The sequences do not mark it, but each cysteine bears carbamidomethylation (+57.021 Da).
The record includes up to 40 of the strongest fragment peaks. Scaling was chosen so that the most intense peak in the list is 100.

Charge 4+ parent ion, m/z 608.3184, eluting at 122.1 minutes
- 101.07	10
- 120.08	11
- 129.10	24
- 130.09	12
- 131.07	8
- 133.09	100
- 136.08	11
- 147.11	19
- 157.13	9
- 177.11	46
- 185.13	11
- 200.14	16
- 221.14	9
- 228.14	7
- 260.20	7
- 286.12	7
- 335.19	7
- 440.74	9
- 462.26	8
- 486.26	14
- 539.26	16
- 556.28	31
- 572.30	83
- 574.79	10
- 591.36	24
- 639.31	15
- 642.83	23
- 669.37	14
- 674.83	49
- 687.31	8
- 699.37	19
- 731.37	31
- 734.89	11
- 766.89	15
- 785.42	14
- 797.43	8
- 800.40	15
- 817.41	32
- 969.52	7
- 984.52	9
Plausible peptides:
1. KQNANLQTAIAEAEQRGEM(+15.99)ALK (90%)
PTMs: oxidation on M19 | Formula: C100H172N32O36S | Theoretical neutral mass: 2429.2333 Da | Precursor mass error: +4.6 ppm | Matched intensity: 50% | Cleavages seen: 10 of 21 | Source protein: Keratin, type II cytoskeletal 2 oral (KRT76, Q01546) | Protein positions: 420-441 | Species: Homo sapiens
Annotation: [(101.07, "immonium Q"), (120.08, "b2-H2O++"), (129.10, "y1-H2O"), (130.09, "y1-NH3"), (147.11, "y1"), (260.20, "y2"), (335.19, "b6++"), (440.74, "b8-H2O++"), (539.26, "b5-NH3"), (556.28, "b5"), (574.79, "y10++"), (639.31, "y11++"), (642.83, "y12-CH4SO++"), (669.37, "b6"), (674.83, "y12++"), (699.37, "y13-CH4SO++"), (731.37, "y13++"), (734.89, "y14-CH4SO++"), (766.89, "y14++"), (785.42, "y15-CH4SO++"), (797.43, "b7"), (817.41, "y15++"), (969.52, "b9")]

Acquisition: Material from Homo sapiens was analysed. Sample details: material: stimulated saliva; extract: LysC and trypsin digest; method: nano-LC C18 reversed phase, Q Exactive HF, top12 DDA HCD. The sample was digested using trypsin. Ions fragmented via HCD.